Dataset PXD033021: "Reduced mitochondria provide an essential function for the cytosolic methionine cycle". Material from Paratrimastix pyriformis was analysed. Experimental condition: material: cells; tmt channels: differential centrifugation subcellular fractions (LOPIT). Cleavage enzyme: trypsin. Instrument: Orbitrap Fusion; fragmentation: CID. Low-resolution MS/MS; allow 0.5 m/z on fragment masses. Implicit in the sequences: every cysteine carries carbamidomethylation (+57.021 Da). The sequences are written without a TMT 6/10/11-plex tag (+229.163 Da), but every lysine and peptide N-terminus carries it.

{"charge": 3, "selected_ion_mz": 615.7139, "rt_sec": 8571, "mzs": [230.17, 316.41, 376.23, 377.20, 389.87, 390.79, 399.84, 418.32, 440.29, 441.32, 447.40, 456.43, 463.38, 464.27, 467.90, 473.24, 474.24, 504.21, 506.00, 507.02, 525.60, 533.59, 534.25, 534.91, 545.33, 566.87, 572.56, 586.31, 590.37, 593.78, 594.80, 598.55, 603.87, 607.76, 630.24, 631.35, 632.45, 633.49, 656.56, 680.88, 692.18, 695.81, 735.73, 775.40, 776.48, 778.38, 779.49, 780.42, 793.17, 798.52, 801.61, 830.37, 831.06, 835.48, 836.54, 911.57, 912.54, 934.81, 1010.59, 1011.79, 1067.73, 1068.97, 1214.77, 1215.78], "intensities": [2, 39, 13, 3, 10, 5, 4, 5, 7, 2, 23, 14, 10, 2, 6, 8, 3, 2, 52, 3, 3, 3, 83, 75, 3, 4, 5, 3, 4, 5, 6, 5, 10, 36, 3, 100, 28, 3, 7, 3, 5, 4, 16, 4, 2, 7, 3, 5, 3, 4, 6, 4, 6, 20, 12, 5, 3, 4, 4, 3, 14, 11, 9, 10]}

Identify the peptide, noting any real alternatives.
PISALSIVGFPASK (99%)

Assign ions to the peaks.
y1 at 376.23, y2 at 463.38, y3 at 534.25, y4 at 631.35, y4++ at 316.41, y5 at 778.38, y5++ at 389.87, y6 at 835.48, y7++ at 467.90, b2 at 440.29, b4 at 598.55, b6 at 798.52, b7 at 911.57, b7++ at 456.43, b8 at 1010.59, b8++ at 506.00, b9 at 1067.73, b10 at 1214.77, b10++ at 607.76, b11++ at 656.56, b13++ at 735.73, b6-H2O at 780.42, b7-H2O++ at 447.40, y1 iso1 at 377.20, b2 iso1 at 441.32, y2 iso1 at 464.27, y4 iso1 at 632.45, y5 iso1 at 779.49, y6 iso1 at 836.54, b7 iso1 at 912.54

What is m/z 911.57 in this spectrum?
m/z 911.57, ion b7, the first 7 residues (PISALSI), charge 1+.

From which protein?
Selenide (PAPYR_6069, A0ABQ8UND8), residues 135 to 148.